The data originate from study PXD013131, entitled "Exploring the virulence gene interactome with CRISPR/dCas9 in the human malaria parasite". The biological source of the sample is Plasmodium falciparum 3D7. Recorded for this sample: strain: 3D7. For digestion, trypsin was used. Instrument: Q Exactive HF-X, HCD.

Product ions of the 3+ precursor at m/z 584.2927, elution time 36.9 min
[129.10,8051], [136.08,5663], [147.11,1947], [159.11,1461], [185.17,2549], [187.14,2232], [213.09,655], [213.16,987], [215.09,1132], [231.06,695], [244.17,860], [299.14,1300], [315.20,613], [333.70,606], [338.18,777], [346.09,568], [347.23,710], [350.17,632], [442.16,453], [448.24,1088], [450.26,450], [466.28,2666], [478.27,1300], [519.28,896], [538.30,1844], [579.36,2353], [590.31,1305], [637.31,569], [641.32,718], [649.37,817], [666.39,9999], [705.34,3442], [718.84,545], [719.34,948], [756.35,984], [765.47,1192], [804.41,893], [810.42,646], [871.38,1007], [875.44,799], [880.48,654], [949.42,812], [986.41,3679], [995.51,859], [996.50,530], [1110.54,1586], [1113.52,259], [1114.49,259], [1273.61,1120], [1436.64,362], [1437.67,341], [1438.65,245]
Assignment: KSVYYDDDVSLYRK - 99%
PTMs: none; Precursor error: -0.6 ppm; Intensity explained: 65%; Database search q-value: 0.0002; Protein: High molecular weight rhoptry protein 2 (RhopH2, C0H571); Protein positions: 833-846; Protein's organism: Plasmodium falciparum; Measured neutral mass: 1749.856 Da
Annotation: y1 = 147.11, y3 = 466.28, y4 = 579.36, y5 = 666.39, y5^2+ = 333.70, y6 = 765.47, y7 = 880.48, y8 = 995.51, y9 = 1110.54, y10 = 1273.61, y10^2+ = 637.31, y11^2+ = 718.84, b3 = 315.20, b4 = 478.27, b5 = 641.32, b6 = 756.35, b7 = 871.38, b8 = 986.41, y1-H2O = 129.10, y5-NH3 = 649.37, DD internal = 231.06, DDD internal = 346.09, SVY internal = 350.17, YYD internal = 442.16, immonium Y = 136.08, y11^2+ 13C = 719.34